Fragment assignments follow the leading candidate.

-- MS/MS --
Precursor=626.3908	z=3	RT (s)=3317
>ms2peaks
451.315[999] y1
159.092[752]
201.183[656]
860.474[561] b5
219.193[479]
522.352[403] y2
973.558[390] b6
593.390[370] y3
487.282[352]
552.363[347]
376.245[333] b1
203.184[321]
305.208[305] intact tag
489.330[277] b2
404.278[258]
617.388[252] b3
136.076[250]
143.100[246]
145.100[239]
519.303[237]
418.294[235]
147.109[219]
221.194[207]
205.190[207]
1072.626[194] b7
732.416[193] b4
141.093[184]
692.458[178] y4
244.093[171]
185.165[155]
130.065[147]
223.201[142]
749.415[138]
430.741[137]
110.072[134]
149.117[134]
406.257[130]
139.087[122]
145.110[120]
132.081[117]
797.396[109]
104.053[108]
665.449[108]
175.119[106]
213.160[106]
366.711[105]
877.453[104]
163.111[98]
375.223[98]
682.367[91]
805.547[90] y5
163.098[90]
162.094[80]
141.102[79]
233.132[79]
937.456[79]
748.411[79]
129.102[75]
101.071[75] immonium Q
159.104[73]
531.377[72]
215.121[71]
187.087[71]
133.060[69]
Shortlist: {"(+304.21)-ALQDQLVLVAAK(+304.21)": "99%"}
Modified residues: an iTRAQ 8-plex tag on the N-terminus and an iTRAQ 8-plex tag on K12; Calculated monoisotopic mass: 1876.1607 Da; Error: -5.4 ppm; Share of listed intensity explained: 34%; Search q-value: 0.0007; Source protein: Angiotensinogen (AGT, P01019); Organism: Homo sapiens

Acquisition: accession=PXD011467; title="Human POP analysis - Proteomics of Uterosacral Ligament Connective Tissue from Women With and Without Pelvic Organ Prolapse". The analysed material came from Homo sapiens. The protease here was trypsin. Tandem mass spectra were obtained on Q Exactive.